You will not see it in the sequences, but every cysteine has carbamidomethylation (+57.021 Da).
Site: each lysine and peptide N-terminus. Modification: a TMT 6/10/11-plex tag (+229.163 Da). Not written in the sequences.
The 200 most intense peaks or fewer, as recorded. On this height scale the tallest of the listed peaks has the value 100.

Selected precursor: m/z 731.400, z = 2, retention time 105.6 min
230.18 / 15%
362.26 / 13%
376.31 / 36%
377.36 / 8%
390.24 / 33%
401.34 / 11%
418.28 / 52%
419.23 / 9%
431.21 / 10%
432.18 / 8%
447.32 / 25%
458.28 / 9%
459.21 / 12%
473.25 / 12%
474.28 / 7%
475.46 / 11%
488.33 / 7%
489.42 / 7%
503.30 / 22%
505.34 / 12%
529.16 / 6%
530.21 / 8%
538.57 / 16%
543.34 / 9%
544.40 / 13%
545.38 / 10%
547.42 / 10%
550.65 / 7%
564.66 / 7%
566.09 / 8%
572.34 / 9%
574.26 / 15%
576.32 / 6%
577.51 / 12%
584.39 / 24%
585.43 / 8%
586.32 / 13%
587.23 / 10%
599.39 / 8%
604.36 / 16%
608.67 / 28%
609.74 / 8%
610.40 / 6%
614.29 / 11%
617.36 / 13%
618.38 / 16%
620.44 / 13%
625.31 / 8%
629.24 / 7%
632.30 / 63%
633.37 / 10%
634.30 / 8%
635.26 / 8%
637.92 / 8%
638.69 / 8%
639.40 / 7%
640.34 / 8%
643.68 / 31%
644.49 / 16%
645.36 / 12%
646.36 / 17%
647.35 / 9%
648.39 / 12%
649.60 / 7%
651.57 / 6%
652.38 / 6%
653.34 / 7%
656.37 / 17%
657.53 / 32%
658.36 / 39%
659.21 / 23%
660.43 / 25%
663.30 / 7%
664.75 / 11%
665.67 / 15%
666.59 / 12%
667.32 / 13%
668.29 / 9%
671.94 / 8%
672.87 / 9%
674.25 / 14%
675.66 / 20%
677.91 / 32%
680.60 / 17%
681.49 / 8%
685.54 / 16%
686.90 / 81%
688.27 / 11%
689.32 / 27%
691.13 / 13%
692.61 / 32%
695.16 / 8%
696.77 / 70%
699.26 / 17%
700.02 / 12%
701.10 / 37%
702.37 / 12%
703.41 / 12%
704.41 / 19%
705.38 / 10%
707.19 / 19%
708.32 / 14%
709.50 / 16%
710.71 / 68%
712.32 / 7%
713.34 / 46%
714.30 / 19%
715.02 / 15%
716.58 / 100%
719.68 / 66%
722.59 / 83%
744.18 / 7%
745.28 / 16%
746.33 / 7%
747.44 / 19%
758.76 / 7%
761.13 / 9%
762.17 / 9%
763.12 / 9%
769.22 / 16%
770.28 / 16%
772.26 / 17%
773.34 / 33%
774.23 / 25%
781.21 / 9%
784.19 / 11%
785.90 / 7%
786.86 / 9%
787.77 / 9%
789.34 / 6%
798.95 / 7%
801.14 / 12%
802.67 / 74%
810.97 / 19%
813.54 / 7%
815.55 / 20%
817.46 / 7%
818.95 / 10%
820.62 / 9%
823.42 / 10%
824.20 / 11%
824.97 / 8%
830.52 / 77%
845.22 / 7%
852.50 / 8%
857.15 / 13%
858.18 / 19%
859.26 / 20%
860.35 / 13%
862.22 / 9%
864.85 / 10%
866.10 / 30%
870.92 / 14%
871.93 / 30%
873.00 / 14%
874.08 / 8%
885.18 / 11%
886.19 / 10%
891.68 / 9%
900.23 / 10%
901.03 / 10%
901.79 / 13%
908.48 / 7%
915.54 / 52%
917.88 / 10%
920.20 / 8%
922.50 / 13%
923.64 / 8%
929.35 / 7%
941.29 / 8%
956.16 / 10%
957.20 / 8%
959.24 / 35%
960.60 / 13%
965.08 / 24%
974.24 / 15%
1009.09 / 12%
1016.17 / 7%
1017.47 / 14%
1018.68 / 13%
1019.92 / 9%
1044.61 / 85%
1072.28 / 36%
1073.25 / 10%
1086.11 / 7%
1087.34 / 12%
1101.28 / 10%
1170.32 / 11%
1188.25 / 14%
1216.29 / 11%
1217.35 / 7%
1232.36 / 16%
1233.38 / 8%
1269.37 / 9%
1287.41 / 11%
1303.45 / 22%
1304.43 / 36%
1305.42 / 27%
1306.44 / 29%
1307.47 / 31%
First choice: CLEGILEGSVR 99%
Cleavages seen: 7 of 10; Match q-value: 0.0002; Measured neutral mass: 1460.785 Da
Peak annotations: a1 at 362.26 | b1 at 390.24 | y4 at 418.28 | y4 13C at 419.23 | b2 at 503.30 | a3 at 604.36 | b3-H2O at 614.29 | b3 at 632.30 | b3 13C at 633.37 | y6 at 660.43 | b4 at 689.32 | precursor-H2O 2+ at 722.59 | y7 at 773.34 | y8-NH3 at 813.54 | y8 at 830.52 | b6 at 915.54 | b7 at 1044.61

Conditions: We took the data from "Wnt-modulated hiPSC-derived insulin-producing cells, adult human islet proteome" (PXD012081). Material from Homo sapiens was analysed. Sample details: run type: fraction series; material: hiPSC-derived pancreatic endocrine cells and adult pancreatic islets (mixed in TMT pool); extract: basic pH reversed-phase peptide fraction. Protease: trypsin. Note that the data were acquired on Orbitrap Fusion with CID fragmentation. Fragment m/z values are accurate only to about 0.5.